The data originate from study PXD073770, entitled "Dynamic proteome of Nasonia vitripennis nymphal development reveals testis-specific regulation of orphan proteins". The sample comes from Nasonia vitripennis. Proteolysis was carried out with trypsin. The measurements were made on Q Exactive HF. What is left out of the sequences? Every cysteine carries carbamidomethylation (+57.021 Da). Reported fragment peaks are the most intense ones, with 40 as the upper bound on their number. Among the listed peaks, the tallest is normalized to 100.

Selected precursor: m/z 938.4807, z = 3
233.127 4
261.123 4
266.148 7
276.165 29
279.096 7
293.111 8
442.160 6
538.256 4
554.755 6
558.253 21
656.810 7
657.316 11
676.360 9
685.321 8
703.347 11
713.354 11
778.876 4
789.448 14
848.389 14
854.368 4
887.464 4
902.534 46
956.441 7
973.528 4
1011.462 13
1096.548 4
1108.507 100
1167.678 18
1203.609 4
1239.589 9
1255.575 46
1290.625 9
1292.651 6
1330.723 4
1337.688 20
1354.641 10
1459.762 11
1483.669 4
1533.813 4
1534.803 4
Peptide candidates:
1) KDLYGVILPPAYEVFPYYFFDTR | secure, 99%
Mods: none
Elemental formula: C140H193N27O35
Calculated mass: 2812.4152 Da
Mass error: +1.8 ppm
Cleavages seen: 13 of 22
Protein match: Uncharacterized protein (A0A7M7G0T6)
Location: 154-176
Order not shown by the fragments: K1-V6, P9-A11, F20-D21, T22-R23
Marked peaks:
- y2 +TR, 276.165
- y4 +FD, 538.256
- y5 +F, 685.321
- y6 +Y, 848.389
- y7 +Y, 1011.462
- y8 +P, 1108.507
- y8^2, 554.755
- y9 +F, 1255.575
- y10 +V, 1354.641
- y11 +E, 1483.669
- y15^2, 956.441
- b6, 676.360
- b7 +I, 789.448
- b8 +L, 902.534
- b11 +PPA, 1167.678
- b12 +Y, 1330.723
- b13 +E, 1459.762
- y4-NH3^2, 261.123
- b20-NH3^2, 1203.609
- int(PPA), 266.148
- int(YE), 293.111
- int(PPAYE), 558.253
- int(PPAYEV), 657.316